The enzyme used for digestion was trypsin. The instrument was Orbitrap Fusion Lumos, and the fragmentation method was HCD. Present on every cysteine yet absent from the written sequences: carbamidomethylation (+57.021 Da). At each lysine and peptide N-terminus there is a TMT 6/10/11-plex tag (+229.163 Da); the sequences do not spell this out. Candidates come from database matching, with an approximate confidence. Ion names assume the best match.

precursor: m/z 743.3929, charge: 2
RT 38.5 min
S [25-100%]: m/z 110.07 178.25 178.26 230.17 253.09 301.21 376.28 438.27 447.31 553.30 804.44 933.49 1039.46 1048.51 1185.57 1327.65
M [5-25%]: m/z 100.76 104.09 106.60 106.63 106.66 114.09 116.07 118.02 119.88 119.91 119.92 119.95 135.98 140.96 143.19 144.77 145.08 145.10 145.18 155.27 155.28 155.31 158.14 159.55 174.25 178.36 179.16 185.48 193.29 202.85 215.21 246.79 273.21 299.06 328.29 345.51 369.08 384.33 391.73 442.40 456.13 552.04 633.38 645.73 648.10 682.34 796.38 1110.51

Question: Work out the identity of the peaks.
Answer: 110.07 is imm H | 230.17 is whole tag | 273.21 is a1 | 301.21 is b1 | 376.28 is y1 | 438.27 is b2 | 447.31 is y2 | 553.30 is b3 | 682.34 is b4 | 796.38 is b5 | 804.44 is y5 | 933.49 is y6 | 1039.46 is b7 | 1048.51 is y7 | 1110.51 is b8 | 1185.57 is y8

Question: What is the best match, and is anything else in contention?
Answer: AHDENNEAK (very high, 99%)

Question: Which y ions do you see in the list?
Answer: y1, y2, y5, y6, y7 and y8.

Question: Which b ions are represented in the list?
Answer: b1, b2, b3, b4, b5, b7 and b8.